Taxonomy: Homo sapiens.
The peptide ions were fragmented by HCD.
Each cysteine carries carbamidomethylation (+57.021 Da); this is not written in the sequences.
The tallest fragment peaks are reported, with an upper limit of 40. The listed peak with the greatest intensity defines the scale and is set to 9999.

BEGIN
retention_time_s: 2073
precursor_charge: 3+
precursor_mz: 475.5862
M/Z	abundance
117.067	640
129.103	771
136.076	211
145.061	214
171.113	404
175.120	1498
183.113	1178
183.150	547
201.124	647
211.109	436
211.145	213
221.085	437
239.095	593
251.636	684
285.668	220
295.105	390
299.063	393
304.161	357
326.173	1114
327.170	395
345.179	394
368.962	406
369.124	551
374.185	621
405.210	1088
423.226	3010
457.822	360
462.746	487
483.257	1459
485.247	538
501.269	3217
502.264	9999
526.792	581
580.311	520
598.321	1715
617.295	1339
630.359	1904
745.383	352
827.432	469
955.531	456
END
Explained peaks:
mz,ion
175.120,y1
304.161,y2
405.210,y3
502.264,y4
251.636,y4(2+)
617.295,y5
827.432,y7
462.746,y8(2+)
501.269,b5
598.321,b6
483.257,b5-H2O
580.311,b6-H2O
117.067,internal GS-CO
145.061,internal GS
183.150,internal PL-CO
211.145,internal PL
326.173,internal PLD
423.226,internal PPLD
Call: KEVGSPPLDPTER
Assignment confidence: 99%
Alternatives: none close
Mods: none | Bond coverage: 7 of 12 | From protein: KIF-binding protein (KIFBP, Q96EK5)